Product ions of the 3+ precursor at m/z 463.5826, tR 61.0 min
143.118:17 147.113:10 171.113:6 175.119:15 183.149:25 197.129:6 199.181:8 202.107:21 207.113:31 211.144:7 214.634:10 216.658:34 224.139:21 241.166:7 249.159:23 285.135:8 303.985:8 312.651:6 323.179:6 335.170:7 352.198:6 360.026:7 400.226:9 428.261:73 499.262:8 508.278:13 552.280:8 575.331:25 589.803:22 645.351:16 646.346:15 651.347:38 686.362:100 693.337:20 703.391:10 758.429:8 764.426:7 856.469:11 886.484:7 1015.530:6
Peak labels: 175.119 [y1], 183.149 [a2], 211.144 [b2], 323.179 [y5++], 499.262 [y8-H2O++], 508.278 [y4], 589.803 [y9++], 645.351 [y5], 646.346 [y10++], 758.429 [y6], 886.484 [y7], 1015.530 [y8]
Candidate sequences:
1. PLYEQLHAYVR: 99%
PTMs: none
Molecular formula: C65H97N17O17
Monoisotopic mass: 1387.7248 Da
Mass error: +0.8 ppm
Share of listed intensity explained: 22%
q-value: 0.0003
Measured neutral mass: 1387.726 Da
Order taken from the database: A8-V10

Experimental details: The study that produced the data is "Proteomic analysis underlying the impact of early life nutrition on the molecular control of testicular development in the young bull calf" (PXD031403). The sample derives from Bos taurus. Recorded for this sample: material: testes parenchyma. Digestion of the proteins employed trypsin. Instrument: Q Exactive (fragmentation by HCD).